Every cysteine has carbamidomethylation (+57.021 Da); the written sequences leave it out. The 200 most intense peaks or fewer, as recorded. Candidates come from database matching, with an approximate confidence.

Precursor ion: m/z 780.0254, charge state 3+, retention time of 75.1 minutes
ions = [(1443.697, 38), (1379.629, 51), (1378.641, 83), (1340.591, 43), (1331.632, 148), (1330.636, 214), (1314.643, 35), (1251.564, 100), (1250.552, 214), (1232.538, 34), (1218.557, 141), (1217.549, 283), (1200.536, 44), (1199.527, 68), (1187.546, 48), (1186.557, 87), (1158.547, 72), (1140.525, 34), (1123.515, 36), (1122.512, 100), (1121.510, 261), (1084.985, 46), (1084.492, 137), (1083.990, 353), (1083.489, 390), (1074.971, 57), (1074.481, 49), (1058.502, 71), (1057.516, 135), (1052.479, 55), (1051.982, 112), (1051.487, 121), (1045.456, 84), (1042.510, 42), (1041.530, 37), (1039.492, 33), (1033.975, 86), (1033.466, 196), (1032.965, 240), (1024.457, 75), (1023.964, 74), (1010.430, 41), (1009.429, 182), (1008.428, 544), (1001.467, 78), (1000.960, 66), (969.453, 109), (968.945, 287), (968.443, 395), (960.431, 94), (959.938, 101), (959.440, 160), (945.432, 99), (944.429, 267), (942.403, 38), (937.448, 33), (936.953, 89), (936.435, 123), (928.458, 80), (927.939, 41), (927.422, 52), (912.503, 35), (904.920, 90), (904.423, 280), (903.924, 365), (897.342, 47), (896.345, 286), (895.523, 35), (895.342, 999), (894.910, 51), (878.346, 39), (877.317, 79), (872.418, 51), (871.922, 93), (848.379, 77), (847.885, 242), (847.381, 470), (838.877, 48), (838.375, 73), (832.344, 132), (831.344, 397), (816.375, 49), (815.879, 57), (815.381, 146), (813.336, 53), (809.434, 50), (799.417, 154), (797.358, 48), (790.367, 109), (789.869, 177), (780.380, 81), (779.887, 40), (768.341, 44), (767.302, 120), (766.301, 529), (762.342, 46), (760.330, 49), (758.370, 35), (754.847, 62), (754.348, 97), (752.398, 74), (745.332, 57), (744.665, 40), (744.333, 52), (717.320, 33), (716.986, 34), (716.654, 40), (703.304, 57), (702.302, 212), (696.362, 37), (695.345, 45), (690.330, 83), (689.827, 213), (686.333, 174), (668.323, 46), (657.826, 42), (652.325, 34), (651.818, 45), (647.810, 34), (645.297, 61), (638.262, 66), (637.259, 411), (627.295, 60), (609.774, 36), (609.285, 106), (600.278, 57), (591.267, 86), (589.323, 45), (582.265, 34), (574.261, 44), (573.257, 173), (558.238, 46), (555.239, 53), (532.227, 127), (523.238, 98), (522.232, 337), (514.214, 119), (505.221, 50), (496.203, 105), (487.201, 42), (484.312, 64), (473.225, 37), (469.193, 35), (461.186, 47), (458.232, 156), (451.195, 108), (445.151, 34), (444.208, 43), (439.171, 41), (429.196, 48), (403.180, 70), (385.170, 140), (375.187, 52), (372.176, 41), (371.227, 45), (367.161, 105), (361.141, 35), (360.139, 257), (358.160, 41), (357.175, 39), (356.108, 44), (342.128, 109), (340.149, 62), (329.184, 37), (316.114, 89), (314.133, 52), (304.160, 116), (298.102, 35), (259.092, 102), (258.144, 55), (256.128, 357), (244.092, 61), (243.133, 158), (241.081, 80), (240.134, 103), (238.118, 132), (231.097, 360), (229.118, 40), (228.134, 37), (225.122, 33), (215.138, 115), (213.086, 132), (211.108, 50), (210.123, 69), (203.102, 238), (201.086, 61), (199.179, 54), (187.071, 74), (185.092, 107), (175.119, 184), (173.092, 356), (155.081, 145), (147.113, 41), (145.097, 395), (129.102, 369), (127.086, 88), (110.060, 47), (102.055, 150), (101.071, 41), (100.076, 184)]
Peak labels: imm. E 102.055; a2 145.097; b2-H2O 155.081; b2 173.092; y1 175.119; internal TT-H2O 185.092; internal DA 187.071; internal AE 201.086; internal TT 203.102; internal TE-H2O 213.086; internal EI-CO 215.138; internal EI-H2O 225.122; internal ID 229.118; internal TE 231.097; internal EK-H2O 240.134; internal EE-H2O 241.081; internal EI 243.133; b3-H2O 256.128; internal EK 258.144; internal EE 259.092; internal DAE-H2O 298.102; y2 304.160; internal DAE 316.114; internal AEK 329.184; internal EID-H2O 340.149; internal TEE-H2O 342.128; internal EID 358.160; internal TEE 360.139; internal TEE iso1 361.141; internal KEL 371.227; internal EEI 372.176; a4 375.187; b4-H2O 385.170; b4 403.180; internal EIDA 429.196; y7-H2O^2 439.171; internal DAEK 444.208; y3 451.195; y4-CH4SO 458.232; internal TTEE 461.186; internal TEEI 473.225; internal KELI 484.312; internal EEID 487.201; y8-NH3^2 496.203; b5-H2O 514.214; y4 522.232; y4 iso1 523.238; b5 532.227; y5-CH4SO 573.257; y5-CH4SO iso1 574.261; b11-H2O^2 600.278; b6-H2O 627.295; y5 637.259; y5 iso1 638.262; y11-CH4SO^2 657.826; y11^2 689.827; y11^2 iso1 690.330; y6-CH4SO 702.302; y6-CH4SO iso1 703.304; y12^2 754.348; y12^2 iso1 754.847; b7 760.330; y6 766.301; y6 iso1 767.302; y13^2 789.869; y13^2 iso1 790.367; y14-CH4SO^2 815.381; y14-CH4SO^2 iso1 815.879; y14-CH4SO^2 iso2 816.375; y7-CH4SO 831.344; y7-CH4SO iso1 832.344; y14-H2O^2 838.375; y14-H2O^2 iso1 838.877; y14^2 847.381; y14^2 iso1 847.885; y14^2 iso2 848.379; y15-CH4SO^2 871.922; y15-CH4SO^2 iso1 872.418; y15-H2O^2 894.910; y7 895.342; y7 iso1 896.345; y7 iso2 897.342; y15^2 903.924; y15^2 iso1 904.423; y15^2 iso2 904.920; b9-H2O 942.403; b17^2 944.429; y16-H2O^2 959.440; y16-H2O^2 iso1 959.938; y16^2 968.443; y16^2 iso1 968.945; y16^2 iso2 969.453; y17-CH4SO^2 1000.960; y17-CH4SO^2 iso1 1001.467; y8 1008.428; y8 iso1 1009.429; y8 iso2 1010.430; y17-H2O^2 1023.964; y17-H2O^2 iso1 1024.457; y17^2 1032.965; y17^2 iso1 1033.466; y17^2 iso2 1033.975; y18-CH4SO^2 1051.487; y18-CH4SO^2 iso1 1051.982; y18-CH4SO^2 iso2 1052.479; y9-CH4SO 1057.516; y18-H2O^2 1074.481; y18^2 1083.489; y18^2 iso1 1083.990; y18^2 iso2 1084.492; y18^2 iso3 1084.985; y9 1121.510; y9 iso1 1122.512; y9 iso2 1123.515; y10-CH4SO 1186.557; b11 1217.549; b11 iso1 1218.557; y10-H2O 1232.538; y10 1250.552; y10 iso1 1251.564; y11-CH4SO 1314.643; b12 1330.636; b12 iso1 1331.632; y11 1378.641; y12-CH4SO 1443.697
Possible sequences: {"ATTEEIDAEKELIEEDAM[+15.9949]ER": "99%"}
Modifications: oxidation on M18; Formula: C95H156N24O42S; Calculated monoisotopic mass: 2337.0530 Da; Error: +0.6 ppm; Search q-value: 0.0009; Observed mass: 2337.054 Da; Specificity: one end was not made by the enzyme; Residues the ladder does not order: A1-T2

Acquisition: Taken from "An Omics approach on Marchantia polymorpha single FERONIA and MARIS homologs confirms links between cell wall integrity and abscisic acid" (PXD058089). Sample source (organism): Marchantia polymorpha. Recorded for this sample: run type: fraction series; material: thallus with rhizoids; pooled conditions: Tak-1, Tak-2, Mpfer-1, Mpmri-1; extract: strong cation exchange fractionation; fraction: SCX fraction 5. Peptides were generated by digestion with trypsin. The instrument in this experiment was Q Exactive Plus; ions were fragmented by HCD.